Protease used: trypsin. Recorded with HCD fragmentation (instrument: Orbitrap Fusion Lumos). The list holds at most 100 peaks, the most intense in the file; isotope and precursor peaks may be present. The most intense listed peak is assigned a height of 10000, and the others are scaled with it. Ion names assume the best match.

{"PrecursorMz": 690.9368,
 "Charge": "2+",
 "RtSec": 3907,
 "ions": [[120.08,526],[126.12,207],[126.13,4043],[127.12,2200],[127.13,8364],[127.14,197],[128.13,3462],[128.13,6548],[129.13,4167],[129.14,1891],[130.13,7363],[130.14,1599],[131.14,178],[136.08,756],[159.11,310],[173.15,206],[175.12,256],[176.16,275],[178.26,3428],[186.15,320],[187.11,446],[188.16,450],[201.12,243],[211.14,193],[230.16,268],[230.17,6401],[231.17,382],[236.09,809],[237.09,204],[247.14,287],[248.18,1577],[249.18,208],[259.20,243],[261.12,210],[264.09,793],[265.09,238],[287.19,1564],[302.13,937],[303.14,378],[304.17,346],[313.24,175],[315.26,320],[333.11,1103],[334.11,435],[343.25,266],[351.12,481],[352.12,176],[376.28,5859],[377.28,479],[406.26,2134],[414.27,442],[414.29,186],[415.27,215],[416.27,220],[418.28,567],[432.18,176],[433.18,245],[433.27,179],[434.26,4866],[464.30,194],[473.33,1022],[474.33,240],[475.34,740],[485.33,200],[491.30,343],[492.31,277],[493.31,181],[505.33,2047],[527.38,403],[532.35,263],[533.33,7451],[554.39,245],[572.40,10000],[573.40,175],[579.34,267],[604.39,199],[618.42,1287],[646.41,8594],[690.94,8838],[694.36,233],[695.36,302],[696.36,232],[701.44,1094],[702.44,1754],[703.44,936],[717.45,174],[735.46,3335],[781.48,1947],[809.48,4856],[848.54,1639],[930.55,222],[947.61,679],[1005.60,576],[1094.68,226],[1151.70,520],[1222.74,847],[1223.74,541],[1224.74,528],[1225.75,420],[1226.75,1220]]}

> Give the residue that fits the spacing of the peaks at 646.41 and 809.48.
The separation is 163.07, consistent with tyrosine (Y) at residue mass 163.06.

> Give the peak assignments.
y1 +K(tmt) = 376.28 | y2 +V = 475.34 | y3 +P = 572.40 | y4 +Y = 735.46 | y5 +L = 848.54 | y6 +V = 947.61 | y7 +F = 1094.68 | b1 +(tmt)-G = 287.19 | b2 +F = 434.26 | b3 +V = 533.33 | b4 +L = 646.41 | b5 +Y = 809.48 | b7 +PV = 1005.60 | y3-H2O = 554.39 | y4-H2O = 717.45 | a1 = 259.20 | a2 = 406.26 | a3 = 505.33 | a4 = 618.42 | a5 = 781.48 | p 2+ = 690.94 | internal FV = 247.14 | internal YP = 261.12 | imm(F) = 120.08 | imm(Y) = 136.08 | tag ion = 230.17 | tag reporter = 126.12 | tag reporter = 126.13 | tag reporter = 127.12 | tag reporter = 127.13 | tag reporter = 127.14 | tag reporter = 128.13 | tag reporter = 128.13 | tag reporter = 129.13 | tag reporter = 129.14 | tag reporter = 130.13 | tag reporter = 130.14 | tag reporter = 131.14 | tag ion isotope = 231.17 | y1 isotope = 377.28 | y3 isotope = 573.40

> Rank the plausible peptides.
(tmt)-GFVLYPVK(tmt), 0.99

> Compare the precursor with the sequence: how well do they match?
Against the calculated m/z of 690.9364, the error is +0.6 ppm.

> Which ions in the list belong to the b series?
b1, b2, b3, b4, b5 and b7.

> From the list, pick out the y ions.
y1, y2, y3, y4, y5, y6 and y7.

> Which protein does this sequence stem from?
DNA-directed RNA polymerase subunit (Polr2g, A0A9J7FP24), residues 94 to 101 (other genes whose proteins hold it: 3).